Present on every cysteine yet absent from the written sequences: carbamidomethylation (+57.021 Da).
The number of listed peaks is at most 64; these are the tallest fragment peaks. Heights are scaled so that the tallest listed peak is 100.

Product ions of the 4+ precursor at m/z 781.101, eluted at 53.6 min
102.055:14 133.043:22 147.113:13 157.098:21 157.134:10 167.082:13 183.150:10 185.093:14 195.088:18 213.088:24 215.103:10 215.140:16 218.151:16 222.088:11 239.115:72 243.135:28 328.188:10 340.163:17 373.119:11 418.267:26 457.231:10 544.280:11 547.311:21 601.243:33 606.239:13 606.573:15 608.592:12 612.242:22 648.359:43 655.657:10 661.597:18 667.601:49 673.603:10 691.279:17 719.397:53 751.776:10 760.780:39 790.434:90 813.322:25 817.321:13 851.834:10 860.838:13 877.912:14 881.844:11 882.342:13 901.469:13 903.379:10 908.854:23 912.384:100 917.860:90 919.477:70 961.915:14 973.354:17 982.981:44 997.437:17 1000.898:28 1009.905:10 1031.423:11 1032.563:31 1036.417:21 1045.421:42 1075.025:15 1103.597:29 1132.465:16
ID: THTTCPDCPSPIDLSNPSALEAATESLAK and a calcium ion in place of two protons (+37.947 Da), position not fixed by the fragments [0.90]
Source protein: Fetuin-B (Fetub, Q9QXC1)
Protein's organism: Mus musculus
Labelled peaks: {"y1+": 147.11, "y2+": 218.15, "y4+": 418.27, "y5+": 547.31, "y6+": 648.36, "y7+": 719.40, "y8+": 790.43, "y9+": 919.48, "y10+": 1032.56, "y11+": 1103.60, "y17++": 877.91, "y19++": 982.98, "y21++": 1075.03, "b2+": 239.12, "b3+": 340.16, "b5+": 601.24, "b7+": 813.32, "b8+": 973.35, "b13++": 760.78, "b14++": 817.32, "b15++": 860.84, "b16++": 917.86, "b18++": 1009.91, "b19++": 1045.42, "y9-H2O+": 901.47, "b13-H2O++": 751.78, "b15-H2O++": 851.83, "b16-H2O++": 908.85, "b18-H2O++": 1000.90, "b19-H2O++": 1036.42, "int PS-CO": 157.10, "int PS-H2O": 167.08, "int PS": 185.09, "int PD": 213.09, "int LE-CO": 215.14, "int LE": 243.14, "int CPD": 373.12, "imm. E": 102.06, "imm. C(cam)": 133.04}

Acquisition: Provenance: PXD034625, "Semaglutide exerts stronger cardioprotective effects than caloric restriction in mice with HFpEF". Sample source (organism): Mus musculus. The sample: material: blood plasma. The protease used was trypsin. The method of fragmentation was HCD.